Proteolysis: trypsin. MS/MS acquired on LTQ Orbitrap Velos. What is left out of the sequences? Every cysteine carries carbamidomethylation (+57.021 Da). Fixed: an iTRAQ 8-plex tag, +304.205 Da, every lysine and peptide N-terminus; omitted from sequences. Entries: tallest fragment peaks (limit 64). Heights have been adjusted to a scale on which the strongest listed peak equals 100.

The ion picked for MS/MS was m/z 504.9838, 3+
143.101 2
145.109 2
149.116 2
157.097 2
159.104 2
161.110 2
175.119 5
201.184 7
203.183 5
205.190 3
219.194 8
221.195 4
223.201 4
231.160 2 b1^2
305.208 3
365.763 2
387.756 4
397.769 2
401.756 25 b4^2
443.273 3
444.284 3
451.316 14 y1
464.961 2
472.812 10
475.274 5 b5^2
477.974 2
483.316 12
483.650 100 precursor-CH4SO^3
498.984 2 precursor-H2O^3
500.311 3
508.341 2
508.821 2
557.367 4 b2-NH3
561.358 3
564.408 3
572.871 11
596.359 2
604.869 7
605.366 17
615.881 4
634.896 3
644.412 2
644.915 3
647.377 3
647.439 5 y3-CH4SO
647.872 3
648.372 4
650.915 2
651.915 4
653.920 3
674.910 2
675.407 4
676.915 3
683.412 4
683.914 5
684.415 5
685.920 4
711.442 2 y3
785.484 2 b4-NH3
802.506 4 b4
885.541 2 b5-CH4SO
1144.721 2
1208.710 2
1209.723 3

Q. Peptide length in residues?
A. Its length is 7 residues.

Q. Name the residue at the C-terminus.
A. K, lysine.

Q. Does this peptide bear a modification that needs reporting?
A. Yes, specifically oxidation on M5.

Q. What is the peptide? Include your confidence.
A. RILDM[+15.9949]IK (0.98)

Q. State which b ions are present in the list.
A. b1, b4 and b5.

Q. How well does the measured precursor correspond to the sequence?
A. Taking 504.9846 as the calculated m/z, the error equals -1.5 ppm.

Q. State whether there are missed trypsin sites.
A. Yes: after R1 (1 in all).

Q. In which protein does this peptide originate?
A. 60S ribosomal protein L36 (PHATRDRAFT_18859, B7FTL3), residues 55 to 61.